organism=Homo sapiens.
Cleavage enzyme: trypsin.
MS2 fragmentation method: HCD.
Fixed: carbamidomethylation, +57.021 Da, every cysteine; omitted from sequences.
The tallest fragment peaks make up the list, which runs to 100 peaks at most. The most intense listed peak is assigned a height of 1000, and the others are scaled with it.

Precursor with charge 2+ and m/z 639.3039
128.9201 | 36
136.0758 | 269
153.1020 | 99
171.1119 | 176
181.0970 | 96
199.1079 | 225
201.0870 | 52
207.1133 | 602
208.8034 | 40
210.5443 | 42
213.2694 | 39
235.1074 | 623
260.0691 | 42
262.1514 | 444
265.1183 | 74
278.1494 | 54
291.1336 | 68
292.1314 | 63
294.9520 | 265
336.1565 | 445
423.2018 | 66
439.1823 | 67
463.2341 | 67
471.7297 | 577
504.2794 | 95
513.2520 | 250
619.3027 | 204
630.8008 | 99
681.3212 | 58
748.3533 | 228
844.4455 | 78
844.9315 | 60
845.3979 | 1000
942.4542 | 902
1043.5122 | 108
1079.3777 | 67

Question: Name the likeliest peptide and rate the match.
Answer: AYTPPEDLQ(+0.98)SR
Confidence: firm
Runners-up: none

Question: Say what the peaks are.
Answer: y2 262.1514; y4 504.2794; y5 619.3027; y6 748.3533; y7 845.3979; y7++ 423.2018; y8 942.4542; y8++ 471.7297; y9 1043.5122; b2 235.1074; b3 336.1565; y9-H2O++ 513.2520; a2 207.1133; precursor-NH3++ 630.8008; int TP-CO 171.1119; int TP-H2O 181.0970; int TP 199.1079; int YT 265.1183; int PPED 439.1823; imm. Y 136.0758

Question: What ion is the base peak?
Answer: Peak m/z 845.3979 -> y7: the last 7 residues (PEDLQSR), charge 1+.

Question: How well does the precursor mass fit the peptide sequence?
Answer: The error is -0.2 ppm, given a calculated m/z of 639.3040.

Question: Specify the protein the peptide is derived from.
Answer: Large ribosomal subunit protein mL50 (MRPL50, Q8N5N7), residues 59 to 69.